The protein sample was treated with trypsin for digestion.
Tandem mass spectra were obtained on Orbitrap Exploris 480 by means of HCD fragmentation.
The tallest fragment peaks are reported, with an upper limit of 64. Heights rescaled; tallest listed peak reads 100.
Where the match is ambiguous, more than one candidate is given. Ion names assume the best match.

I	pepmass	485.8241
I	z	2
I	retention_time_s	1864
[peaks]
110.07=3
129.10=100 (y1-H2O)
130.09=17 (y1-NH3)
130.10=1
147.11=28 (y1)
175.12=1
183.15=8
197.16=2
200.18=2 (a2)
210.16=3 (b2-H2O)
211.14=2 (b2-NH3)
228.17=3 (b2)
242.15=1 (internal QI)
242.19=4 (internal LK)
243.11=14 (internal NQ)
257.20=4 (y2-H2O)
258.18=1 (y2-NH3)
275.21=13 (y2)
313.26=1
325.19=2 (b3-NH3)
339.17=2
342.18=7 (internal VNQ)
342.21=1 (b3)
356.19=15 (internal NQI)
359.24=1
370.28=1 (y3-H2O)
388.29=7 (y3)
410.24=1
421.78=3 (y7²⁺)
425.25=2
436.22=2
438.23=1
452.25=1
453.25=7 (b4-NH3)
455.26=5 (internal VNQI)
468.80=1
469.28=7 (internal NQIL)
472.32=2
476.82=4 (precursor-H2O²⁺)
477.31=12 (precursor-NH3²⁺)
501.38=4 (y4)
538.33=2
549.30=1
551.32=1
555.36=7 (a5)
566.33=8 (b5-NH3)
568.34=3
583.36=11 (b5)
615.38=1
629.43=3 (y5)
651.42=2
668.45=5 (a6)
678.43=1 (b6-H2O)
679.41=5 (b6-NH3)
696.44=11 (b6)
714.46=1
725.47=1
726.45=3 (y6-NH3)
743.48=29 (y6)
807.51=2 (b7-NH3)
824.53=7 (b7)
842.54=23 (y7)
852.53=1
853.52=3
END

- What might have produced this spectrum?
  KVNQILKK [0.99]

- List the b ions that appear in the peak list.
  b2, b3, b5, b6 and b7.

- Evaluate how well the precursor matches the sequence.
  By calculation the m/z is 485.8240, which means an error of +0.2 ppm.